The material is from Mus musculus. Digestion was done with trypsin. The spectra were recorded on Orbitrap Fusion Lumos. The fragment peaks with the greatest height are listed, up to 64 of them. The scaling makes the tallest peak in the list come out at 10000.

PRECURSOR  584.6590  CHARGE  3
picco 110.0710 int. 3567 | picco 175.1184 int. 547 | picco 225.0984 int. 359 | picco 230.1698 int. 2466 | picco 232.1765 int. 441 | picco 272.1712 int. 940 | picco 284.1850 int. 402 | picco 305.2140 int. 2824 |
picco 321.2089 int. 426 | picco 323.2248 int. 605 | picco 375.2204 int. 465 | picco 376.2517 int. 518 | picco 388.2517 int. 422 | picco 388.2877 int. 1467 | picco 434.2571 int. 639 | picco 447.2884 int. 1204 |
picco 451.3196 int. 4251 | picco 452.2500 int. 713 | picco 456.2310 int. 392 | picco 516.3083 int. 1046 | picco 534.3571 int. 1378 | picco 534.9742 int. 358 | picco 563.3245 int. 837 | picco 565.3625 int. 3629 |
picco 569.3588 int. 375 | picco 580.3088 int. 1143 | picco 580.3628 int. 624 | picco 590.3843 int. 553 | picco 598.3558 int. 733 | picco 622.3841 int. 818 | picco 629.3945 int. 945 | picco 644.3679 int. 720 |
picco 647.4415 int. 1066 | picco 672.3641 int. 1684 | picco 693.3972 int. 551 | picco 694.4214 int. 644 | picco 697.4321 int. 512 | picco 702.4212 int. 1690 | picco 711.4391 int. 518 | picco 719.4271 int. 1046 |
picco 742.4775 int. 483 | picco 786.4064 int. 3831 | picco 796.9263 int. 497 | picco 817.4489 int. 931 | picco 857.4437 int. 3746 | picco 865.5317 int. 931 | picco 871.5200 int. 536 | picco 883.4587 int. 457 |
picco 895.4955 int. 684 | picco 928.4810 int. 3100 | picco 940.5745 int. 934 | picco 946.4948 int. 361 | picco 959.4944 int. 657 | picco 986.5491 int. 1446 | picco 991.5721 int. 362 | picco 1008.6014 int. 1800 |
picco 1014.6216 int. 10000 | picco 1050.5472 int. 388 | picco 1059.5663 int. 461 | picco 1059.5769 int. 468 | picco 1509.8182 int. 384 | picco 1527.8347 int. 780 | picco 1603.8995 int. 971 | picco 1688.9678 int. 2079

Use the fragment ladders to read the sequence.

A precursor at m/z 584.6590 with charge 3+ means a neutral mass of 1750.955 Da.

y series read C-terminus first; origin at water plus a proton (19.018):
y1 451.3196: +432.3018 = K(+304.21)
y2 565.3625: +114.0429 = N
y3 702.4212: +137.0587 = H
y4 817.4489: +115.0277 = D
y5 946.4948: +129.0459 = E
y6 1059.5769: +113.0821 = L/I
Last y ion to MH+: 692.39 = an unassigned stretch

We read the b series from the N-terminus, starting from a proton (1.007):
b1 452.2500: +451.2427 = M(+15.99) with the terminal +304.21
b2 580.3088: +128.0588 = Q
b3 693.3972: +113.0884 = L/I
b? 1050.5472: +357.1500 = an unassigned stretch
Remaining mass between the last b ion and MH+ - H2O: 683.40 = an unassigned stretch

The spectrum is assigned to [TMTpro]-M[Oxidation]QILEDHNK[TMTpro], calculated mass 1750.953 Da. These steps cannot tell L from I.

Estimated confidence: near certain
Annotation:
451.3196  y1
565.3625  y2
110.0710  immonium H
928.4810  y5-18
305.2140  intact tag
702.4212  y3
986.5491  b6-64
580.3088  b2
516.3083  b2-64
629.3945  b3-64
817.4489  y4
563.3245  precursor-64^3
452.2500  b1
693.3972  b3
871.5200  b5-64
742.4775  b4-64
1059.5769  y6
1050.5472  b6
946.4948  y5